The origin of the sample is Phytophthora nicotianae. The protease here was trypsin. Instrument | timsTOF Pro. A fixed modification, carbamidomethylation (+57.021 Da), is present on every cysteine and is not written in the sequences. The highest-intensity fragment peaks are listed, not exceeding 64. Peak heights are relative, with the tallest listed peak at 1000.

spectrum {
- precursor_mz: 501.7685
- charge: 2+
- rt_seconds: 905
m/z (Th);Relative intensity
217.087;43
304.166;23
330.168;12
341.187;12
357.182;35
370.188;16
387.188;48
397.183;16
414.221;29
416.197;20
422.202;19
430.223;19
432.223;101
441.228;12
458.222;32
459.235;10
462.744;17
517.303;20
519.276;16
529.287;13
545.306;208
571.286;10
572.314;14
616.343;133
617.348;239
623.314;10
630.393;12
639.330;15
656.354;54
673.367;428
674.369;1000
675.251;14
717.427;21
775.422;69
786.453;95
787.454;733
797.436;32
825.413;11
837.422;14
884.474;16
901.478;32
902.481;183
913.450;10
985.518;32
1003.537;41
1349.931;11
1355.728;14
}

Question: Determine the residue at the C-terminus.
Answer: R = arginine.

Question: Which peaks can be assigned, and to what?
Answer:
y2 +ER	304.166
y3 +Q	432.223
y4 +L	545.306
y5 +A	616.343
y6 +G	673.367
y7 +L	786.453
y8 +D	901.478
b2 +TD	217.087
b3 +L	330.168
b4 +G	387.188
b5 +A	458.222

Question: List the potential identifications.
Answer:
1. TDLGALQER (prob. 99%)